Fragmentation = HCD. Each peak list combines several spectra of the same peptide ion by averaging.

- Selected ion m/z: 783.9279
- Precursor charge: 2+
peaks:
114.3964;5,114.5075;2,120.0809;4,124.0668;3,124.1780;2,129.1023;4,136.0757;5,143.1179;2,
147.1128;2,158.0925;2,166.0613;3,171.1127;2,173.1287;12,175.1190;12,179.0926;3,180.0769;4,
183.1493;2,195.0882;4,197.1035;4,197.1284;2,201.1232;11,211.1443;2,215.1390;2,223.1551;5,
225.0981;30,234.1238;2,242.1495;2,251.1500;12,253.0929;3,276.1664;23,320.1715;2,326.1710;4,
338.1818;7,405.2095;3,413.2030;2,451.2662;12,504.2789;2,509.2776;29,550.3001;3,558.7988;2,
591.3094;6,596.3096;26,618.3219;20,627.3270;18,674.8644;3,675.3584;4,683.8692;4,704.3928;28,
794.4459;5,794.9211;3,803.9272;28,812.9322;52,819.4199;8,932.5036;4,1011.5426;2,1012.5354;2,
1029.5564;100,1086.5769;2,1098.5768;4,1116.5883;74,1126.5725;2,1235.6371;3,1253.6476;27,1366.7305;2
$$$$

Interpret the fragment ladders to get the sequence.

The precursor, m/z 783.9279 with charge state 2+, has neutral mass 1565.841 Da.

From a start of water plus a proton (19.018), the y ions read from the C-terminal end:
y1 175.1190: +156.1012 = R
y2 276.1664: +101.0474 = T
y3 405.2095: +129.0431 = E
y4 504.2789: +99.0694 = V
y5 591.3094: +87.0305 = S
y6 704.3928: +113.0834 = L/I
y7 819.4199: +115.0271 = D
y8 932.5036: +113.0837 = L/I
y9 1029.5564: +97.0528 = P
y10 1116.5883: +87.0319 = S
y11 1253.6476: +137.0593 = H
y12 1366.7305: +113.0829 = L/I
What is left from the last y ion to MH+: 200.12 = a mass that would fit L/I + S, or T + V

b-ion ladder, read starting at the N-terminus, from a single proton (1.007):
b2 201.1232: +200.1159 = a mass that would fit L/I + S, or T + V
b4 451.2662: +250.1430 = a mass that would fit H + L/I

These steps get as far as [gap 200.1159]LHSPLDLSVETR, leaving the gaps open. L stands for leucine or isoleucine, which have the same mass.

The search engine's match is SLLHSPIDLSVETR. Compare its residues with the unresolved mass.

200.1159 Da is SL, whose residues add up to 200.116.
Its calculated mass is 1565.841 Da, and the precursor gives 1565.841.

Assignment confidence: secure
Interpreted peaks:
  158.0925 y1-NH3+
  173.1287 a2+
  175.1190 y1+
  183.1493 internal PI-CO
  197.1035 internal HS-CO
  201.1232 b2+
  211.1443 internal PI
  223.1551 internal LH-CO
  225.0981 internal HS
  251.1500 internal LH
  276.1664 y2+
  320.1715 internal LHS-H2O
  326.1710 internal PID
  338.1818 internal LHS
  405.2095 y3+
  413.2030 internal SPID
  451.2662 b4+
  504.2789 y4+
  558.7988 y10++
  591.3094 y5+
  618.3219 y11-H2O++
  627.3270 y11++
  674.8644 y12-H2O++
  675.3584 y12-NH3++
  683.8692 y12++
  704.3928 y6+
  819.4199 y7+
  932.5036 y8+
  1011.5426 y9-H2O+
  1012.5354 y9-NH3+
  1029.5564 y9+
  1098.5768 y10-H2O+
  1116.5883 y10+
  1235.6371 y11-H2O+
  1253.6476 y11+
  1366.7305 y12+